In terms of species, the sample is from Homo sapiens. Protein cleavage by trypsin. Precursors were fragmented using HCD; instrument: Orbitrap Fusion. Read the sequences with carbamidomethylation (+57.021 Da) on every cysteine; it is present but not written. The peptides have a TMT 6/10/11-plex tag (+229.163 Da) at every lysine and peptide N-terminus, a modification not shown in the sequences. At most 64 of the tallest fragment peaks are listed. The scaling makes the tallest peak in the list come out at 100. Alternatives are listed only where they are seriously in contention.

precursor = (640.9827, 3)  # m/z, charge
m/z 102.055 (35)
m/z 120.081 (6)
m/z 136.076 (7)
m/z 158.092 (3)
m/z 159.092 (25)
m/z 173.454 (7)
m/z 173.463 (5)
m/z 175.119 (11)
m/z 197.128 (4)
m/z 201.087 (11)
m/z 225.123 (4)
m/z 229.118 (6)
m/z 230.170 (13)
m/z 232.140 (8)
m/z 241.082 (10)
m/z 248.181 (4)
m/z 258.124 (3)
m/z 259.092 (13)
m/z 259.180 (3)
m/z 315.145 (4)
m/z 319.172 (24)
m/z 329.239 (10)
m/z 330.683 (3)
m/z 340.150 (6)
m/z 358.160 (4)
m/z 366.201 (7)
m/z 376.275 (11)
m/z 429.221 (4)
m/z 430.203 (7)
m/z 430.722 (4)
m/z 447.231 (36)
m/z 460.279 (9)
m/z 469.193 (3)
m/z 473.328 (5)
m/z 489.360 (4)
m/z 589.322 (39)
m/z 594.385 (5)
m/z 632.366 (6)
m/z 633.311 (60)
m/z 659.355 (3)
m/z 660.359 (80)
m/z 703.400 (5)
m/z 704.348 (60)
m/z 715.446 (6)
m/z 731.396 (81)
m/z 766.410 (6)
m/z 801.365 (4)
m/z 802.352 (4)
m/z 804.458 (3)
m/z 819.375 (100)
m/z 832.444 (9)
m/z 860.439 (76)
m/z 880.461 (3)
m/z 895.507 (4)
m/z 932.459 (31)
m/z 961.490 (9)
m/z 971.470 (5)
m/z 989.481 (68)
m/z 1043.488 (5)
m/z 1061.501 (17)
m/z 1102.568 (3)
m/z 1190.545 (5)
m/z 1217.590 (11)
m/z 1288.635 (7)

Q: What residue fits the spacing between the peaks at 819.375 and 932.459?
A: A residue mass of 113.084, that of leucine or isoleucine (L/I), matches the observed gap of 113.084.

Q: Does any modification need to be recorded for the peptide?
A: No, nothing to report.

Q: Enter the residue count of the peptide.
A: It has 15 residues.

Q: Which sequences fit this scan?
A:
* VMEAAEELDAWQSGR (prob. 0.99)

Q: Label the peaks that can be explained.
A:
* 175.12 = y1
* 232.14 = y2
* 319.17 = y3
* 447.23 = y4
* 633.31 = y5
* 704.35 = y6
* 819.38 = y7
* 932.46 = y8
* 1061.50 = y9
* 1190.55 = y10
* 329.24 = b1
* 460.28 = b2
* 589.32 = b3
* 660.36 = b4
* 731.40 = b5
* 860.44 = b6
* 989.48 = b7
* 1102.57 = b8
* 1217.59 = b9
* 1288.64 = b10
* 158.09 = y1-NH3
* 429.22 = y4-H2O
* 430.20 = y4-NH3
* 801.37 = y7-H2O
* 802.35 = y7-NH3
* 1043.49 = y9-H2O
* 971.47 = b7-H2O
* 632.37 = a4
* 703.40 = a5
* 832.44 = a6
* 961.49 = a7
* 201.09 = EA internal
* 229.12 = LD internal
* 241.08 = EE-H2O internal
* 258.12 = AW internal
* 259.09 = EE internal
* 315.15 = WQ internal
* 340.15 = ELD-H2O internal
* 358.16 = ELD internal
* 102.06 = E immonium
* 159.09 = W immonium
* 230.17 = whole tag

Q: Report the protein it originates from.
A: Transmembrane protein 191C (TMEM191C, A6NGB0), residues 181 to 195.

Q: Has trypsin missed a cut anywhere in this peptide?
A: The peptide contains none.

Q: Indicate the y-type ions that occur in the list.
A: y1, y2, y3, y4, y5, y6, y7, y8, y9 and y10.

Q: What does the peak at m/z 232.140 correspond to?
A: The peak at m/z 232.140 is assigned to y2, which represents the last 2 residues (GR), charge 1+.